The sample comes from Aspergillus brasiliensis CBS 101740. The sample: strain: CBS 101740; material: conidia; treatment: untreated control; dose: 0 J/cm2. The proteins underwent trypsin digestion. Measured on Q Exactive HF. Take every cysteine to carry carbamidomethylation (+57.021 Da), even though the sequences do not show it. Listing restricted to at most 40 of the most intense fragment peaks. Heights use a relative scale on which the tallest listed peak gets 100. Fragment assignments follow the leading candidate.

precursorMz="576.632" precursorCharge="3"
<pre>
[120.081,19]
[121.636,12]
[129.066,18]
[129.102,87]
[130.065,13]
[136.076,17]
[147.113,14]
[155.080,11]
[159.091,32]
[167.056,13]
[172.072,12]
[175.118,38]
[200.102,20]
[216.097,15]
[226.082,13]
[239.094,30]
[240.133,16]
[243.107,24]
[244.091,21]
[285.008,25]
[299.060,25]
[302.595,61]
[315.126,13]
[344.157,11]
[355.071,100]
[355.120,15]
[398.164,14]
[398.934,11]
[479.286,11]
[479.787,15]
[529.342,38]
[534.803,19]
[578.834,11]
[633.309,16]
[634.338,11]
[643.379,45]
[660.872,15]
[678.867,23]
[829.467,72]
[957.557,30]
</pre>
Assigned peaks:
- 175.118: y1
- 529.342: y5
- 643.379: y6
- 829.467: y7
- 957.557: y8
- 479.286: y8++
- 578.834: y10++
- 678.867: y12++
- 129.066: b2
- 243.107: b3
- 534.803: y9-NH3++
- 634.338: y11-H2O++
- 226.082: b3-NH3
- 355.120: b4-NH3
- 315.126: int NEA
- 159.091: imm(W)
Call: AGNEAEAQKWNGALLR 99%
Chemical formula: C74H118N24O24 | Intensity explained: 41% | Bonds covered: 9 of 15 | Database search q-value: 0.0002 | Measured neutral mass: 1726.874 Da | Residues the ladder does not order: A1-G2, A5-E6, A7-Q8, G12-L15